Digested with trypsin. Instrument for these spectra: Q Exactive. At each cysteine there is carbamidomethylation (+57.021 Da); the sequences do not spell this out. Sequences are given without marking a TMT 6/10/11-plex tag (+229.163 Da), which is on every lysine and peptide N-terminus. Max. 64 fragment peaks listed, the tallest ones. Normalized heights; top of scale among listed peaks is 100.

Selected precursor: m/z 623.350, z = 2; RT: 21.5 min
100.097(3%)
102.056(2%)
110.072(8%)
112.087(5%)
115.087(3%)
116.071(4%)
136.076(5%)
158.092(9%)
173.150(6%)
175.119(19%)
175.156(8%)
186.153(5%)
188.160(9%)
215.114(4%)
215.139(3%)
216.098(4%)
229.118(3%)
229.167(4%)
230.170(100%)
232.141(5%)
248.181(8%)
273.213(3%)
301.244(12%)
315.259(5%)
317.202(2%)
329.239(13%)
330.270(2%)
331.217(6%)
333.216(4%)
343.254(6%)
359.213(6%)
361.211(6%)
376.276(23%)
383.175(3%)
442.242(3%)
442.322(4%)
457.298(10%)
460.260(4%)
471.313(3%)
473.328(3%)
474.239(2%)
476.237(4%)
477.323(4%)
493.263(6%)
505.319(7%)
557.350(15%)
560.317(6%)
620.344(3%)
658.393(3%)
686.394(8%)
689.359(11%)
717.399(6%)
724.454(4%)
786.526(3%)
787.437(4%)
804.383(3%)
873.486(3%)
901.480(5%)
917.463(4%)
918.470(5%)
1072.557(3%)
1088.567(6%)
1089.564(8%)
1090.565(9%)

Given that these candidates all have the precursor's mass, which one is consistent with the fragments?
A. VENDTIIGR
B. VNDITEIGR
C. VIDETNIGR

Option C. Matched b and y fragment ions: 5 for A, 5 for B and 12 for C.

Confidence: 99%
Identified fragments:
102.056 → Imm-E
112.087 → Imm-R-NH3
158.092 → y1-NH3
175.119 → y1
215.114 → y2-NH3
230.170 → intact tag
232.141 → y2
301.244 → a1
329.239 → b1
442.242 → y4-NH3
442.322 → b2
557.350 → b3
560.317 → y5
658.393 → a4
686.394 → b4
689.359 → y6
787.437 → b5
804.383 → y7
873.486 → a6
901.480 → b6
917.463 → y8